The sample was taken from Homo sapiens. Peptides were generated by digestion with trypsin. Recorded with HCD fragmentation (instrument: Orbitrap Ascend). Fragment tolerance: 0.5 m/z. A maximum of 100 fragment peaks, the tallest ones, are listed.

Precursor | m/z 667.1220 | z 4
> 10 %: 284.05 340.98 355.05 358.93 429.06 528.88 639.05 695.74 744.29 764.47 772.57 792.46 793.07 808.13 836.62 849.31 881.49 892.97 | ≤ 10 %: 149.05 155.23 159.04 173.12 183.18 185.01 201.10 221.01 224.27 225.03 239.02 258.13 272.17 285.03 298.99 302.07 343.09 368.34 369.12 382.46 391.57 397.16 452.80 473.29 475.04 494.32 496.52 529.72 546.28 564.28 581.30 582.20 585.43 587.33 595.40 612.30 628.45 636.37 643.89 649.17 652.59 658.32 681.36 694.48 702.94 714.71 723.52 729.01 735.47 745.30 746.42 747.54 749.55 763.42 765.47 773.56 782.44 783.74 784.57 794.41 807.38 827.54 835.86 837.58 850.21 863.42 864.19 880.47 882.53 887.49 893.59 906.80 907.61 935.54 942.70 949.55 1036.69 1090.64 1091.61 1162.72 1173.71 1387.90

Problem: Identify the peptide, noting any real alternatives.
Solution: SK[Label:13C(6)15N(2)]DDQVTVIGAGVTLHEALAAAELLK[Label:13C(6)15N(2)] [confident]

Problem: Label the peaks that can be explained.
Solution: 155.23: y1; 652.59: y6; 723.52: y7; 836.62: y8; 1036.69: y10; 1173.71: y11; 1387.90: y13; 694.48: y13^2; 744.29: y14^2; 496.52: y14^3; 772.57: y15^2; 808.13: y16^2; 892.97: y18^2; 942.70: y19^2; 224.27: b2; 582.20: b5; 681.36: b6; 782.44: b7; 881.49: b8; 764.47: b7-18; 695.74: y21^3 or b21^3; 837.58: y8 isotope; 882.53: b8 isotope

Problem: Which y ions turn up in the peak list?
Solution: y1, y6, y7, y8, y10, y11, y13, y14, y15, y16, y18 and y19.

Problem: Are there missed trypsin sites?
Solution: The peptide contains none.

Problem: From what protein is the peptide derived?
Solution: Transketolase (TKT, P29401), residues 498 to 523.

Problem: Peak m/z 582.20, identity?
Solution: The peak at m/z 582.20 is b5: the first 5 residues (SKDDQ), charge 1+.